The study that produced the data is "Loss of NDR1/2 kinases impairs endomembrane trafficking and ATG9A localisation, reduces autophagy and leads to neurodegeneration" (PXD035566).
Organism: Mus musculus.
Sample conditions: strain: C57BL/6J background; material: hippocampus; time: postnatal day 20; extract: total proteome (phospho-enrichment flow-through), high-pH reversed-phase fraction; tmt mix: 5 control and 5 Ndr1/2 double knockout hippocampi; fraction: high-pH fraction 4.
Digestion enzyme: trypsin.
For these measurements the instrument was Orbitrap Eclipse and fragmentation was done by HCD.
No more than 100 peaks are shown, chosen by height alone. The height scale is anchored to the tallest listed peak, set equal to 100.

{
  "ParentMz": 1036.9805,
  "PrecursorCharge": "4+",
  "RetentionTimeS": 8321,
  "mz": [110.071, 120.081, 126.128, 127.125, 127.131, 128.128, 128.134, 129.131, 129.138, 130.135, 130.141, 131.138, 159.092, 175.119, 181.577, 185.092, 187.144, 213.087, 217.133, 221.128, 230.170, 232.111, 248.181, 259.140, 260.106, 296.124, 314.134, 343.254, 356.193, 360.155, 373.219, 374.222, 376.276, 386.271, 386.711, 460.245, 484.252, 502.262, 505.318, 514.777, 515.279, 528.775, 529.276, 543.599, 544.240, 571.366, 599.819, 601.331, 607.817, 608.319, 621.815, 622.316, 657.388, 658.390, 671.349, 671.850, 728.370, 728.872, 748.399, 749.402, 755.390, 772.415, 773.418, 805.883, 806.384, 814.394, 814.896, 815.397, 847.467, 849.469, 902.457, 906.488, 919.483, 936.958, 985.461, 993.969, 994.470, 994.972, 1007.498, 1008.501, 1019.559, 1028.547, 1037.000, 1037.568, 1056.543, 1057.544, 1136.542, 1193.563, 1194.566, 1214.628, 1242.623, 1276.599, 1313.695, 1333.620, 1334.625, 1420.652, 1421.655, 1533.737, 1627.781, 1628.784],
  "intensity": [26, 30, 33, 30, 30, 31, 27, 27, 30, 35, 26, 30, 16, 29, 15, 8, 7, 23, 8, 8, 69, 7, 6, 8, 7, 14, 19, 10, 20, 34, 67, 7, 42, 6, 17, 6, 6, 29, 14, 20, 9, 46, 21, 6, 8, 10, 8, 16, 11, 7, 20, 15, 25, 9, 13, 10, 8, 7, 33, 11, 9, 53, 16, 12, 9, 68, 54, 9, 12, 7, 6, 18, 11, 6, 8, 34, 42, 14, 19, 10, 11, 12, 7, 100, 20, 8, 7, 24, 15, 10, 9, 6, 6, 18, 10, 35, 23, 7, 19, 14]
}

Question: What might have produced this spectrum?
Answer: (tmt)-RVGDDFHWVNGDPFDPDTFTISGM(ox)GEC(cam)VFVEPTR - 99%

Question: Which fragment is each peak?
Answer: 110.071 imm H; 120.081 imm F; 126.128 tag reporter; 127.125 tag reporter; 127.131 tag reporter; 128.128 tag reporter; 128.134 tag reporter; 129.131 tag reporter; 129.138 tag reporter; 130.135 tag reporter; 130.141 tag reporter; 131.138 tag reporter; 159.092 imm W; 175.119 y1; 185.092 int(DP-CO); 213.087 int(DP); 230.170 cleaved tag; 232.111 int(C(cam)V-CO); 259.140 y2-NH3; 260.106 int(C(cam)V); 296.124 int(PDT-H2O); 314.134 int(PDT); 356.193 y3-NH3; 360.155 int(DPF); 373.219 y3; 374.222 y3 isotope; 386.271 b1; 386.711 b5++; 460.245 b6++; 484.252 y4-H2O; 502.262 y4; 528.775 b7++; 529.276 b7++ isotope; 601.331 y5; 621.815 b8++; 622.316 b8++ isotope; 657.388 b4; 658.390 b4 isotope; 671.349 b9++; 671.850 b9++ isotope; 728.370 b10++; 728.872 b10++ isotope; 748.399 y6; 749.402 y6 isotope; 755.390 b5-NH3; 772.415 b5; 773.418 b5 isotope; 805.883 b12-NH3++; 806.384 b12-NH3++ isotope; 814.394 b12++; 814.896 b12++ isotope; 815.397 b12++ 2nd isotope; 847.467 y7; 902.457 b6-NH3; 919.483 b6; 985.461 b15-NH3++; 993.969 b15++; 994.470 b15++ isotope; 994.972 b15++ 2nd isotope; 1007.498 y8; 1008.501 y8 isotope; 1028.547 a7; 1056.543 b7; 1057.544 b7 isotope; 1136.542 y9; 1193.563 y10; 1194.566 y10 isotope; 1214.628 a8; 1242.623 b8; 1276.599 y11-CH4SO; 1333.620 y12-CH4SO; 1334.625 y12-CH4SO isotope; 1420.652 y13-CH4SO; 1421.655 y13-CH4SO isotope; 1533.737 y14-CH4SO; 1627.781 b12; 1628.784 b12 isotope

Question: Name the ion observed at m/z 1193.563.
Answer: Assignment for m/z 1193.563: y10, i.e. the last 10 residues (GECVFVEPTR), charge 1+.

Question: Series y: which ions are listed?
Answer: y1, y3, y4, y5, y6, y7, y8, y9 and y10.

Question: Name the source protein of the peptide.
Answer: C-type lectin domain family 2 member L (Clec2l, P0C7M9), residues 158 to 191.